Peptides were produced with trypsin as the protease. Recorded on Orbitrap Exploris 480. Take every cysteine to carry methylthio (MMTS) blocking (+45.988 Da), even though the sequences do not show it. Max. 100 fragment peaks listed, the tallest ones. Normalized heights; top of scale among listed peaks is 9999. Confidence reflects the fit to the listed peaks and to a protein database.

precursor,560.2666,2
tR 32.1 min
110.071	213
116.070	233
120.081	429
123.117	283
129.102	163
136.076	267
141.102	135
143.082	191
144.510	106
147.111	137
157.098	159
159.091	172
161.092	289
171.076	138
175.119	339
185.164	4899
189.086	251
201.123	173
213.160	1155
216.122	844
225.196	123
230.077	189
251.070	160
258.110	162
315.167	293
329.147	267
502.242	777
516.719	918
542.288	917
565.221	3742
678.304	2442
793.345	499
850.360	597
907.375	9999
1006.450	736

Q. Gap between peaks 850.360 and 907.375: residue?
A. The two peaks differ by 57.015; this matches glycine (G), residue mass 57.021.

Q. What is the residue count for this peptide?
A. 11 amino acid residues.

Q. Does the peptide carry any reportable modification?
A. No.

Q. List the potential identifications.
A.
1) LVGGDIPCSGR: 99%

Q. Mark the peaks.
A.
internal-VG-CO: 129.10
internal-VG: 157.10
y(1): 175.12
a(2): 185.16
b(2): 213.16
internal-GGD: 230.08
internal-VGGD: 329.15
y(5): 565.22
y(6): 678.30
y(8): 850.36
y(9): 907.38
y(10): 1006.45

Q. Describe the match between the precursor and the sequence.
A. With a calculated m/z of 560.2679, the error comes to -2.3 ppm.

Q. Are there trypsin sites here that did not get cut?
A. None present.

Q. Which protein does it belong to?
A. Scavenger receptor cysteine-rich type 1 protein M130 (CD163, Q86VB7), residues 480 to 490.

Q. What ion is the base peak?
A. The annotation at m/z 907.375 is y(9), which stands for the last 9 residues (GGDIPCSGR), charge 1+.